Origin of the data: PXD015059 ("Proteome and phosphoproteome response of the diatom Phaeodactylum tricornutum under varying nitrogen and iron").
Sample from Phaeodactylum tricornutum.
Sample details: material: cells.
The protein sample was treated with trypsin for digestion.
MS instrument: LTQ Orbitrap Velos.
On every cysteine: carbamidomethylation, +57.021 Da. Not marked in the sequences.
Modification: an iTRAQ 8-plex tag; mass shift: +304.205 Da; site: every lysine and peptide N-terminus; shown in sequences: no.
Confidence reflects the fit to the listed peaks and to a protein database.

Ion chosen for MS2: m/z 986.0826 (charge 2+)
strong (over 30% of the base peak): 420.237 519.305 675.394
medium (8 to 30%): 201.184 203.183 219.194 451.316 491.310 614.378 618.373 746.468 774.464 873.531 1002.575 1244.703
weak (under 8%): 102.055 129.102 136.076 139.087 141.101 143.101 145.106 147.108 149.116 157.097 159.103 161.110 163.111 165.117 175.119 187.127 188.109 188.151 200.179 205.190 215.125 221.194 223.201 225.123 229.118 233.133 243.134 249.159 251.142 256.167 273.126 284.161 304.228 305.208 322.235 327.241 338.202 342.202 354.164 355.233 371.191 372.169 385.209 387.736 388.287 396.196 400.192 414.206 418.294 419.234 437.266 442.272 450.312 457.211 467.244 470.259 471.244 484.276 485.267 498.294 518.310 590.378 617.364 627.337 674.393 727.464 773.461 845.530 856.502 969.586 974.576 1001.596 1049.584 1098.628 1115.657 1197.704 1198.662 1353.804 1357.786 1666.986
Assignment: DVVGVVELELYK (very strong)
Modified residues: only the fixed ones | Elemental formula: C77[13C]14H151N19[15N]2O26 | Error: -2.2 ppm | Intensity explained: 67% | Bonds covered: 11 of 11 | Source protein: Argininosuccinate synthase (PTTT1_LOCUS7083, A0A8J9SPG7) | Observed mass: 1970.151 Da
Assigned peaks: 420.237 b1 | 519.305 b2 | 675.394 b4 | 774.464 b5 | 618.373 b3 | 451.316 y1 | 1002.575 b7 | 873.531 b6 | 491.310 a2 | 614.378 y2 | 746.468 a5 | 1244.703 b9 | 136.076 imm Y | 727.464 y3 | 590.378 a3 | 243.134 int. EL | 1115.657 b8 | 229.118 int. VE | 385.209 int. GVVE | 856.502 y4 | 1098.628 y6 | 102.055 imm E | 157.097 int. VG | 471.244 int. VELE | 342.202 int. VEL | 969.586 y5 | 129.102 int. VG-CO | 974.576 a7 | 1197.704 y7 | 355.233 int. VVGV | 1357.786 b10 | 225.123 int. EL-H2O | 845.530 a6